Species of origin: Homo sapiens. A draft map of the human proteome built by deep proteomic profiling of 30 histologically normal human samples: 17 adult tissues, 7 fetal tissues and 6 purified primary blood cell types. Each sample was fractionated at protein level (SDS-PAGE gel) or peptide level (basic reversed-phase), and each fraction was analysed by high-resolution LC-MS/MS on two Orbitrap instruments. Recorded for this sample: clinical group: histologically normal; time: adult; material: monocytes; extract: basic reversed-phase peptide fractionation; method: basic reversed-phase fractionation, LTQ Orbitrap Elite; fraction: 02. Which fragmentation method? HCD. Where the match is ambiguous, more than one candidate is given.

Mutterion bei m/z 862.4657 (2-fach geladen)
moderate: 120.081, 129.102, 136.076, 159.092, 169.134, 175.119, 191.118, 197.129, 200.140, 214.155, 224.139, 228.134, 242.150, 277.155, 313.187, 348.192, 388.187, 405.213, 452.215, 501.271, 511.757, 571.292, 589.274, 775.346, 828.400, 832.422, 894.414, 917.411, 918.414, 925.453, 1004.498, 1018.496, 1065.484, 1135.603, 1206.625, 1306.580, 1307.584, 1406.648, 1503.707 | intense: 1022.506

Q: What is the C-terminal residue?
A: The residue is lysine (K).

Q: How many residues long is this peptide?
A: 15 residues.

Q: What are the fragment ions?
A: 828.40 is y7, 925.45 is y8 +P, 1022.51 is y9 +P, 511.76 is y9 2+, 1206.63 is y11 +AL, 242.15 is b2 +QL, 405.21 is b3 +Y, 129.10 is y1-H2O, 1004.50 is y9-H2O, 224.14 is b2-H2O, 388.19 is b3-NH3, 501.27 is b4-NH3, 214.16 is a2, 277.16 is internal-LY, 348.19 is internal-YLA, 452.22 is internal-PPGAE, 589.27 is internal-PPGAEH, 136.08 is Y immonium, 159.09 is W immonium

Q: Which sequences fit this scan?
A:
1. QLYLALPPGAEHWTK, 99%

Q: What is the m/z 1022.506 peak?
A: Identity of m/z 1022.506: y9 - the last 9 residues (PPGAEHWTK), charge 1+.

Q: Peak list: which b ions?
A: b2 and b3.